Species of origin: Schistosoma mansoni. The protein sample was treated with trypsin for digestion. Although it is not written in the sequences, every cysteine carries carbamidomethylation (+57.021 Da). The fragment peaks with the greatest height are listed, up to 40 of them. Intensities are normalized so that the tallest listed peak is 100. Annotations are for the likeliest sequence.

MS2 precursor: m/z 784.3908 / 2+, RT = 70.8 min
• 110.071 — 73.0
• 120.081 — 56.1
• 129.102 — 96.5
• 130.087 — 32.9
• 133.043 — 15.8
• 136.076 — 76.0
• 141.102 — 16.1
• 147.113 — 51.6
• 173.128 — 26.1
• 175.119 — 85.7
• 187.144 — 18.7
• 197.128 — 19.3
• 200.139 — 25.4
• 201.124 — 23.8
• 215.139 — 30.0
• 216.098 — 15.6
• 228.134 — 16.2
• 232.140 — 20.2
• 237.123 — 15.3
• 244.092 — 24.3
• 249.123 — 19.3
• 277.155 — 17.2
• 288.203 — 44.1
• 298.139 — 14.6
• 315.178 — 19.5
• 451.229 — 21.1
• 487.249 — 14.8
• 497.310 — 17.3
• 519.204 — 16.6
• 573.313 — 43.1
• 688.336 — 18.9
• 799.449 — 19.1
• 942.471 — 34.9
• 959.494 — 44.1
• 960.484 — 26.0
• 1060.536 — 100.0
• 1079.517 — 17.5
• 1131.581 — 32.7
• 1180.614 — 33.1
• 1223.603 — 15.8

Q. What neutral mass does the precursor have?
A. It is 1566.767 Da, since (m/z − 1.00728) × 2 gives that value.

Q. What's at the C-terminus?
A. That is arginine (R).

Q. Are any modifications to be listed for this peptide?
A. Modifications to report: none.

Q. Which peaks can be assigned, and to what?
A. 129.102 (a2) | 136.076 (imm. Y) | 175.119 (y1) | 187.144 (TL-28 internal) | 197.128 (TL-18 internal) | 200.139 (NL-28 internal) | 215.139 (TL internal) | 228.134 (NL internal) | 232.140 (y2) | 573.313 (y5) | 688.336 (y6) | 942.471 (y9-17) | 959.494 (y9) | 1060.536 (y10) | 1223.603 (y11)

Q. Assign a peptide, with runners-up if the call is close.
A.
1. VGSTYTGTLDNNLGR (prob. 99%)

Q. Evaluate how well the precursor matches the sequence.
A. Since the calculated m/z is 784.3892, the error works out to +2.1 ppm.

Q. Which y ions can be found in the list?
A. y1, y2, y5, y6, y9, y10 and y11.

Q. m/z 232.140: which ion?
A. That's y2 at m/z 232.140, in other words the last 2 residues (GR), charge 1+.